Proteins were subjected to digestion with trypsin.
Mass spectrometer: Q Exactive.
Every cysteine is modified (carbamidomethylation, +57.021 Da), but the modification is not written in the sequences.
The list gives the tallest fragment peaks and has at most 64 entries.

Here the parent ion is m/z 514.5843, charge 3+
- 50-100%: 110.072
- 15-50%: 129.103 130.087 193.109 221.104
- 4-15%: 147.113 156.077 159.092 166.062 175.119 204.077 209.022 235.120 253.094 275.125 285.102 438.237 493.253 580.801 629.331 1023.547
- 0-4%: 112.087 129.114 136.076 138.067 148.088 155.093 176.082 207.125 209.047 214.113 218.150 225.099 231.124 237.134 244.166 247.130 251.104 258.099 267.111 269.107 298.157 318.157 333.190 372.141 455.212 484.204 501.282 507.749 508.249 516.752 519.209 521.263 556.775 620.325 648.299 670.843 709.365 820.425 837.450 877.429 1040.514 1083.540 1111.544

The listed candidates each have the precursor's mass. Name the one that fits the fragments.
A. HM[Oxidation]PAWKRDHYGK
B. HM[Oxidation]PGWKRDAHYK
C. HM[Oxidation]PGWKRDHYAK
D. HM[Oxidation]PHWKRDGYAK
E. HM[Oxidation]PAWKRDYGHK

Option D. Matching the b and y ions to the spectrum gives 4 for A, 4 for B, 5 for C, 10 for D and 4 for E.

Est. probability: 99%
Fragment matches:
ion	m/z
y1	147.113
y2	218.150
y4	438.237
y6	709.365
y7	837.450
y8	1023.547
y9 2+	580.801
y10 2+	629.331
b2	285.102
b4	519.209
y1-H2O	129.103
y1-NH3	130.087
y7-NH3	820.425
y10-H2O 2+	620.325
b2-CH4SO	221.104
b3-CH4SO	318.157
b4-H2O 2+	251.104
b8-CH4SO	1040.514
precursor-CH4SO 3+	493.253
internal-PH-CO	207.125
internal-PH	235.120
immonium H	110.072
immonium R-NH3	112.087
immonium R	129.114
immonium Y	136.076
immonium W	159.092